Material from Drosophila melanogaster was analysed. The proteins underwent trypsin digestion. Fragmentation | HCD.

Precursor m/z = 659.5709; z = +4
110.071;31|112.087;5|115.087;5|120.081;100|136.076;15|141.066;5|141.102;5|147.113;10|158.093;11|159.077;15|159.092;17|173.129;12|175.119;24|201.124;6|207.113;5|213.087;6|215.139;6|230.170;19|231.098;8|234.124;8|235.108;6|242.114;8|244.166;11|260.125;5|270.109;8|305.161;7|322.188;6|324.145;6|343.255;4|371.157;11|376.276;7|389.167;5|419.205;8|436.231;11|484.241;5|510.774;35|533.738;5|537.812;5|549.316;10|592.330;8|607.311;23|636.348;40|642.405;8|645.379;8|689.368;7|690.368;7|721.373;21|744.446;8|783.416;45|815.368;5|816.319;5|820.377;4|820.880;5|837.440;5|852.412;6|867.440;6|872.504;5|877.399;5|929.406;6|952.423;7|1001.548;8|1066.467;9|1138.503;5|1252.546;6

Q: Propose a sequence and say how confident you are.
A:
#1 TGTELWHIDRNDSNNVFSINFR [high, 99%]

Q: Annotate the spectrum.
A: 175.12: y1, 322.19: y2, 436.23: y3, 549.32: y4, 636.35: y5, 783.42: y6, 159.08: b2, 260.13: b3, 389.17: b4, 820.38: b14 2+, 877.40: b15 2+, 158.09: y1-NH3, 305.16: y2-NH3, 419.21: y3-NH3, 141.07: b2-H2O, 242.11: b3-H2O, 371.16: b4-H2O, 484.24: b5-H2O, 173.13: internal SI-CO, 201.12: internal SI, 207.11: internal FS-CO, 213.09: internal TE-H2O, 231.10: internal TE, 235.11: internal FS, 324.15: internal WH, 110.07: imm. H, 112.09: imm. R-NH3, 120.08: imm. F, 159.09: imm. W, 820.88: b14 2+ isotope

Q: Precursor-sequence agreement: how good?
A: The calculated m/z comes out at 659.5717, for an error of -1.1 ppm.

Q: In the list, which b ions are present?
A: b2, b3, b4, b14 and b15.

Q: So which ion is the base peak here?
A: m/z 120.081 is imm. F: the immonium ion of phenylalanine.

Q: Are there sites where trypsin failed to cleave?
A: 1 skipped, after R10.